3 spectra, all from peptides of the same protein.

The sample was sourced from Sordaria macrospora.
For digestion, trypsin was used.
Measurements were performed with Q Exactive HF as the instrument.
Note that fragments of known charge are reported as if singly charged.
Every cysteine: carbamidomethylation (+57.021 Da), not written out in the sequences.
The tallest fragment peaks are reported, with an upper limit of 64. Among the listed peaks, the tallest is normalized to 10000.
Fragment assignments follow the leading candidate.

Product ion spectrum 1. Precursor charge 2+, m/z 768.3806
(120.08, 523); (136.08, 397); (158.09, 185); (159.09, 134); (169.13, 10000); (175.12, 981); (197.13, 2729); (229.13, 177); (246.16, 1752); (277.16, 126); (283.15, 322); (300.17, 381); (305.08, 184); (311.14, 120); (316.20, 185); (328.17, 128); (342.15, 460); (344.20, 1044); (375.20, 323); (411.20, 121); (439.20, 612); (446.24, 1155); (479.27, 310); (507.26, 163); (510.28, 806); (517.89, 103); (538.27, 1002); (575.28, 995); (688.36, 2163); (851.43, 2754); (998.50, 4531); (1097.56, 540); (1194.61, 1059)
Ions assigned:
| m/z | ion |
|---|---|
| 175.12 | y1 |
| 246.16 | y2 |
| 375.20 | y3 |
| 446.24 | y4 |
| 575.28 | y5 |
| 688.36 | y6 |
| 851.43 | y7 |
| 998.50 | y8 |
| 1097.56 | y9 |
| 342.15 | b3 |
| 439.20 | b4 |
| 538.27 | b5 |
| 158.09 | y1-NH3 |
| 229.13 | y2-NH3 |
| 411.20 | a4 |
| 510.28 | a5 |
| 169.13 | internal PV-CO |
| 197.13 | internal PV |
| 277.16 | internal YL |
| 283.15 | internal FY-CO |
| 311.14 | internal FY |
| 328.17 | internal VMP |
| 344.20 | internal PVF |
| 507.26 | internal PVFY |
| 120.08 | immonium F |
| 136.08 | immonium Y |
Candidates: {"[Gln->pyro-Glu]-QVMPVFYLEAEAR": 0.99}

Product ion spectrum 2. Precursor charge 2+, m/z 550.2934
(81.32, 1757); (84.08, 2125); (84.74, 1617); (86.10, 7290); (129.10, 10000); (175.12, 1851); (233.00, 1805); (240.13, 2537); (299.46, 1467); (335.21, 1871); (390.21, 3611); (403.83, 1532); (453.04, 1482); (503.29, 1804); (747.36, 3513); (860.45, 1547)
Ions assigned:
| m/z | ion |
|---|---|
| 175.12 | y1 |
| 390.21 | y3 |
| 503.29 | y4 |
| 747.36 | y6 |
| 860.45 | y7 |
| 240.13 | b2 |
| 335.21 | b3-H2O |
| 84.08 | immonium K-NH3 |
| 86.10 | immonium L/I |
Candidates: {"[Gln->pyro-Glu]-QKLDEISQR": 0.99}

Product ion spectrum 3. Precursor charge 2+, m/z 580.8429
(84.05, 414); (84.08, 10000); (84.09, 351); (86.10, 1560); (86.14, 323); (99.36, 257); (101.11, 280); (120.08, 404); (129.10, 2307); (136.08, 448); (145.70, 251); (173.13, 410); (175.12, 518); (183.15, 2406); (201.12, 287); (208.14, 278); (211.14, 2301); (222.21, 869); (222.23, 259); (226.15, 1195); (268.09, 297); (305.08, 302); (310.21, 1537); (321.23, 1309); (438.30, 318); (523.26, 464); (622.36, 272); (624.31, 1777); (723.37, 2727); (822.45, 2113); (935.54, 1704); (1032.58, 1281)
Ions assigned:
| m/z | ion |
|---|---|
| 175.12 | y1 |
| 523.26 | y5 |
| 624.31 | y6 |
| 723.37 | y7 |
| 822.45 | y8 |
| 935.54 | y9 |
| 1032.58 | y10 |
| 226.15 | b2 |
| 438.30 | b4 |
| 208.14 | b2-H2O |
| 321.23 | b3-H2O |
| 101.11 | a1 |
| 173.13 | internal VT-CO |
| 183.15 | internal PL-CO |
| 201.12 | internal VT |
| 211.14 | internal PL |
| 310.21 | internal PLV |
| 84.08 | immonium K-NH3 |
| 86.10 | immonium L/I |
| 136.08 | immonium Y |
Candidates: {"KPLVVTGYAGR": 0.99}

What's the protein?
Pyruvate decarboxylase (SMACR_04539, A0A8S8ZR47).

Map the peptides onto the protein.
KPLVVTGYAGR (239-249), QVMPVFYLEAEAR (335-347), QKLDEISQR (391-399).

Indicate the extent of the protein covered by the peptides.
Coverage 5% (33/608 residues).